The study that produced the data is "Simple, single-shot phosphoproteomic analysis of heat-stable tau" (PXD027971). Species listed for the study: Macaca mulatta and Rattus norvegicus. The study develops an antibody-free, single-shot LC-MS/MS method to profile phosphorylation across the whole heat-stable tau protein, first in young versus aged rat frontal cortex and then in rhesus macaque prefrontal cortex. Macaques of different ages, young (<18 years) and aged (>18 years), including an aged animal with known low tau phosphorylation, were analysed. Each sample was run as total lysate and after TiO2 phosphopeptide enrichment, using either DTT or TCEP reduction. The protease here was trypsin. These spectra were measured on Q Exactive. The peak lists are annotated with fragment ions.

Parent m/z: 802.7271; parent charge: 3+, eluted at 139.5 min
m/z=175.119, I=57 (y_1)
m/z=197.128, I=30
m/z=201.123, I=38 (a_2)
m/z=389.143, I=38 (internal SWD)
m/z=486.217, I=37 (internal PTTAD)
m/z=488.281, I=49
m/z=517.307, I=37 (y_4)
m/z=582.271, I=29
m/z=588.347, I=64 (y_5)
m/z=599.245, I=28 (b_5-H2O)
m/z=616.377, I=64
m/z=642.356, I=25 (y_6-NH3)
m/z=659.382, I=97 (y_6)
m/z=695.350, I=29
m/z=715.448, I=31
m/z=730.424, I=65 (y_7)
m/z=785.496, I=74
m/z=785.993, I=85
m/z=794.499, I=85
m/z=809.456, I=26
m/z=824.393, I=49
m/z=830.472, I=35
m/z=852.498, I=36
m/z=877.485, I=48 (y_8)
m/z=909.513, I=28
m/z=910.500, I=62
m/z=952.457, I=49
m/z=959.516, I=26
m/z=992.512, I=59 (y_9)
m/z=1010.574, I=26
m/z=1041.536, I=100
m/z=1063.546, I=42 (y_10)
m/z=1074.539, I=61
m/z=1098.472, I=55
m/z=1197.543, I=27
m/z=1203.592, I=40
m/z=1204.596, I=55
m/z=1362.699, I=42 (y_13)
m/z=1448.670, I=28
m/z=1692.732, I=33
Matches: {"EVSWDVAEQPTTADFAAATLQR": "90%"}
Mods: none | Monoisotopic mass: 2405.1499 Da | Share of listed intensity explained: 36% | Cleavages seen: 9 of 21 | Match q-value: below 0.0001 | Measured neutral mass: 2405.159 Da